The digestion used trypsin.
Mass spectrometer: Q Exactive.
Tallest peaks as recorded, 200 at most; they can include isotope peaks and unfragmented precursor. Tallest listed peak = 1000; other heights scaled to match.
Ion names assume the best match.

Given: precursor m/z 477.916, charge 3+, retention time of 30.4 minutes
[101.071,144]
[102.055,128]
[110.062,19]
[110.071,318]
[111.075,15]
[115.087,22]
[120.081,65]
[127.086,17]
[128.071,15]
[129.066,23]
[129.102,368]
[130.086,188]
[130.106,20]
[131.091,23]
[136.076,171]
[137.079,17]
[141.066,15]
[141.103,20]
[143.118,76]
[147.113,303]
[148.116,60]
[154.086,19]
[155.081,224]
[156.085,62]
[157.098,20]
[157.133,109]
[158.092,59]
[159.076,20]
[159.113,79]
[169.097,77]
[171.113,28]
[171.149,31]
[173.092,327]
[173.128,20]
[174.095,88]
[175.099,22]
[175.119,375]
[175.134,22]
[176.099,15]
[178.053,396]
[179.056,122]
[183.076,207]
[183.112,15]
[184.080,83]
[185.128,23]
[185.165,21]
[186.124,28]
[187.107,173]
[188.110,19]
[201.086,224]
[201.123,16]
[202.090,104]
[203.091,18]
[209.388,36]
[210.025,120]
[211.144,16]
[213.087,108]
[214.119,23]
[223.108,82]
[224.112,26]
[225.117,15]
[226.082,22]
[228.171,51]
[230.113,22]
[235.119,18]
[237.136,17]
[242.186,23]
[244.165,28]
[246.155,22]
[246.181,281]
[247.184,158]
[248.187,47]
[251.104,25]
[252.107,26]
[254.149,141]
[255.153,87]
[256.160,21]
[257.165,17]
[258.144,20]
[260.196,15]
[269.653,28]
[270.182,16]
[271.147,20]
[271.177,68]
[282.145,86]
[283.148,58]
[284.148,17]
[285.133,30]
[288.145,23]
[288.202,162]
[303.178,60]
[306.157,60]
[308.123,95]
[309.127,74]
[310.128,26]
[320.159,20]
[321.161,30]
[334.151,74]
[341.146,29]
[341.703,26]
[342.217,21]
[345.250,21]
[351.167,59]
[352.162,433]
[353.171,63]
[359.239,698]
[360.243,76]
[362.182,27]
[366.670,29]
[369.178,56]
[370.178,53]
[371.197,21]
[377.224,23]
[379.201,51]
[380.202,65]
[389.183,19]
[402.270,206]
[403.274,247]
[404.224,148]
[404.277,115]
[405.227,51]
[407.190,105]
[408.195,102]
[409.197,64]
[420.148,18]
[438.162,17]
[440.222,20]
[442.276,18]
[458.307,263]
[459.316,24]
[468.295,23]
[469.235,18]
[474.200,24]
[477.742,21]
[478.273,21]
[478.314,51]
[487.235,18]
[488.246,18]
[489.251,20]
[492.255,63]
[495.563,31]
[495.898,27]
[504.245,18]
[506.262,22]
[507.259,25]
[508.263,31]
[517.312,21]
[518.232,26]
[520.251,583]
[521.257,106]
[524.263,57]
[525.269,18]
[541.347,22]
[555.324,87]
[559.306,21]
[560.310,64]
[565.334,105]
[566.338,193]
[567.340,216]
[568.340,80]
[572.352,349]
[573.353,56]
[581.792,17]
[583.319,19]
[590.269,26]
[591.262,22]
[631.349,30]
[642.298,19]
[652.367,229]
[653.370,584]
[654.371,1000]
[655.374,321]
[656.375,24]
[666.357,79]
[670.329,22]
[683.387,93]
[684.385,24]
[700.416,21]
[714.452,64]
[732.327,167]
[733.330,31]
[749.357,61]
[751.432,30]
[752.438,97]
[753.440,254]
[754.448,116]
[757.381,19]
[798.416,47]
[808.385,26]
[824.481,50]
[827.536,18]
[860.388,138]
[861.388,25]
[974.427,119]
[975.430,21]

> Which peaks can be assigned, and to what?
175.12 (y1 +R), 288.20 (y2 +L), 359.24 (y3 +A), 458.31 (y4 +V), 572.35 (y5 +N), 352.16 (b3 +DVH), 520.25 (b5 +PA), 732.33 (b7 +PD), 366.67 (b7^2+), 860.39 (b8 +Q), 974.43 (b9 +N), 158.09 (y1-NH3), 271.18 (y2-NH3), 342.22 (y3-NH3), 555.32 (y5-NH3), 683.39 (y6-NH3), 798.42 (y7-NH3), 334.15 (b3-H2O), 187.11 (a2), 492.26 (a5), 306.16 (int. HPA), 341.15 (int. PDQ), 405.23 (int. VHPA), 101.07 (immonium Q), 110.07 (immonium H), 111.08 (immonium H isotope), 188.11 (a2 isotope), 360.24 (y3 isotope), 521.26 (b5 isotope), 573.35 (y5 isotope), 684.39 (y6-NH3 isotope), 733.33 (b7 isotope), 861.39 (b8 isotope), 975.43 (b9 isotope)

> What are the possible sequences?
DVHPAPDQNVALR, probability 0.99

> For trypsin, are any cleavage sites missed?
No.

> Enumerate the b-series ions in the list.
b3, b5, b7, b8 and b9.

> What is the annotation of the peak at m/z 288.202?
m/z 288.202 is y2: the last 2 residues (LR), charge 1+.

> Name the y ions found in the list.
y1, y2, y3, y4 and y5.